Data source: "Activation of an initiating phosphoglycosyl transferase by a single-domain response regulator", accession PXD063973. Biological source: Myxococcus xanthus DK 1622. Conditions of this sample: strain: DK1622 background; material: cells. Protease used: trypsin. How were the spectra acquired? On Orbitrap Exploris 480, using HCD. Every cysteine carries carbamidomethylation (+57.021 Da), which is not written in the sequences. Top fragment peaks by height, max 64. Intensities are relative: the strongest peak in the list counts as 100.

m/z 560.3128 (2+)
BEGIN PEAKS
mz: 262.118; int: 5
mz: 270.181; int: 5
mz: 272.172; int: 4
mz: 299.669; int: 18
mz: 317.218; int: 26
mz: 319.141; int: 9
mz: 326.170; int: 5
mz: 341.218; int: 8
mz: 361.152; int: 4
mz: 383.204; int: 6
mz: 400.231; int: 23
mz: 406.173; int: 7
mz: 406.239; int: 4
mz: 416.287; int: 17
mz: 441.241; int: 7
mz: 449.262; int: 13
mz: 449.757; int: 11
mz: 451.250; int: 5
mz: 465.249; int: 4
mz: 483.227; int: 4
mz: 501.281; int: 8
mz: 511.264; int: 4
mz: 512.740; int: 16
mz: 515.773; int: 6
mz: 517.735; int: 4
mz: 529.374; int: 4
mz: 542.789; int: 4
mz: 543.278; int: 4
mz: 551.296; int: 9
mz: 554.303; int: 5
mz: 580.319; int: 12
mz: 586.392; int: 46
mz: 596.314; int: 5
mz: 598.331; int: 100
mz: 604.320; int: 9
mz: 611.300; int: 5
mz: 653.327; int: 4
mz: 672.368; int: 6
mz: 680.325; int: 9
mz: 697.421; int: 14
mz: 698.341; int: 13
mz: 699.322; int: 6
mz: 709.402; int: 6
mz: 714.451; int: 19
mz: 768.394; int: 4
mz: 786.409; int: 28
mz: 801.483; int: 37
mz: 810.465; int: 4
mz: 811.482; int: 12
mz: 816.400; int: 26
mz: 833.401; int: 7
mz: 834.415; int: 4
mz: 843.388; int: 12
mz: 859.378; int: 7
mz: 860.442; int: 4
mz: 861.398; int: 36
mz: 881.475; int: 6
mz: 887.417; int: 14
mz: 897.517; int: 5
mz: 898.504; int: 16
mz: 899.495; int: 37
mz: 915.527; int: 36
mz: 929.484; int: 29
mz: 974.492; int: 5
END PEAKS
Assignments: 317.22: y3 +AVK, 416.29: y4 +V, 529.37: y5 +I, 586.39: y6 +G, 714.45: y7 +Q, 801.48: y8 +S, 915.53: y9 +N, 319.14: b3 +GFN, 406.17: b4 +S, 697.42: y7-NH3, 897.52: y9-H2O, 898.50: y9-NH3, 449.26: y9-H2O^2, 449.76: y9-NH3^2, 270.18: int(GIV), 341.22: int(GIVA)
Interpretation: GFNSQGIVAVK
Posterior probability: 0.99
Formula: C50H82N14O15
Monoisotopic mass: 1118.6084 Da
Matched intensity: 33%
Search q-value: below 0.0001
Species: Myxococcus xanthus
Order not fixed by the main ion series: G1-F2, A9-K11